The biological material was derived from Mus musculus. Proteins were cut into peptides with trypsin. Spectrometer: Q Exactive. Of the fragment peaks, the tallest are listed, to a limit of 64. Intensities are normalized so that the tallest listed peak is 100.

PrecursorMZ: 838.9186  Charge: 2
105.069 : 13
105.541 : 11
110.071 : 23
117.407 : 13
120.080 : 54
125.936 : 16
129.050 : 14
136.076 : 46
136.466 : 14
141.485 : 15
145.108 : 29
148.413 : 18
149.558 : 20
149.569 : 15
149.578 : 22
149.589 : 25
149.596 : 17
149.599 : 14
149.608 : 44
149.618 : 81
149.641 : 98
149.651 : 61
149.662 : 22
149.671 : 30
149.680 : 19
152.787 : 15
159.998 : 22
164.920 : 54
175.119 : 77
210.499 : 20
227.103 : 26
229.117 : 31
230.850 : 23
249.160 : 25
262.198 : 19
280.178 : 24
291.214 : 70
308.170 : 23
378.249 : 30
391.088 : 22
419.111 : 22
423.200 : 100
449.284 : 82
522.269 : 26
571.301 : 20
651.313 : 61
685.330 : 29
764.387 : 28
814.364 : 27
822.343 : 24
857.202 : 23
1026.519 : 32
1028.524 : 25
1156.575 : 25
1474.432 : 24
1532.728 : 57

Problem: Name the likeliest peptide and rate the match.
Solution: [iTRAQ4plex]-YDVEIVEEYFAR
Match confidence: confident

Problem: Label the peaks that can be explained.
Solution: 120.080 imm. F | 136.076 imm. Y | 145.108 whole tag | 175.119 y1 | 280.178 a1 | 308.170 b1 | 423.200 b2 | 522.269 b3 | 651.313 b4 | 685.330 y5 | 764.387 b5 | 814.364 y6 | 1026.519 y8

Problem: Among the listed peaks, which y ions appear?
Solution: y1, y5, y6 and y8.